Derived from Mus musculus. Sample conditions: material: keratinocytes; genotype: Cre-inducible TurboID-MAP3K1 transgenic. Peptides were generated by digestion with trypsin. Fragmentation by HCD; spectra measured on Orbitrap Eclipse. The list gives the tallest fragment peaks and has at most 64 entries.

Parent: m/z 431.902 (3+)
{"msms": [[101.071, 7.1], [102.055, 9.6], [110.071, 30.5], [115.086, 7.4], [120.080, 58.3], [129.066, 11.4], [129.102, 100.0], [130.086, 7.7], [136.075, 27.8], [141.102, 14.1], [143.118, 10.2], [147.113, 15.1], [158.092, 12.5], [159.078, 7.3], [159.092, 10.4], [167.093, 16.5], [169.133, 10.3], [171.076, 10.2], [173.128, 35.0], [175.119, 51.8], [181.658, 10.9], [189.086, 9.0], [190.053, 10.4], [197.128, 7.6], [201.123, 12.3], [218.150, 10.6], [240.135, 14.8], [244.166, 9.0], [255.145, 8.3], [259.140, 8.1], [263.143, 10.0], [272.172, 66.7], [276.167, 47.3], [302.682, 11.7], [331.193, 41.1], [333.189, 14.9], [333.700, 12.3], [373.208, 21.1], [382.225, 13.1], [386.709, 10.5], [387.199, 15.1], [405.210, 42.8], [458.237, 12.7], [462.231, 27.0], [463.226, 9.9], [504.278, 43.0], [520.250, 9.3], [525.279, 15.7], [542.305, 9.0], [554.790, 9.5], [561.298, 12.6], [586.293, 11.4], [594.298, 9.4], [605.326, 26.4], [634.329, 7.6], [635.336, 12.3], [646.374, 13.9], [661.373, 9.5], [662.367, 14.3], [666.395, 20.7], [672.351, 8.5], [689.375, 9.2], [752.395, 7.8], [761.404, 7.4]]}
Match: KRAE[+57.0215]FTVETR
Posterior probability: 0.45
Next best: [+57.0215]-KRAEFTVETR (prob. 0.25); K[+57.0215]RAEFTVETR (prob. 0.10)
Localization is not certain.
Protein match: Filamin-A (Flna, Q8BTM8); Location: 300-309
Fragment ions under the best match: 175.119 = y1, 276.167 = y2, 405.210 = y3, 504.278 = y4, 605.326 = y5, 752.395 = y6, 542.305 = b4, 689.375 = b5, 158.092 = y1-NH3, 259.140 = y2-NH3, 387.199 = y3-H2O, 525.279 = b4-NH3, 263.143 = b4-NH3++, 672.351 = b5-NH3, 386.709 = b6-H2O++, 102.055 = imm E, 120.080 = imm F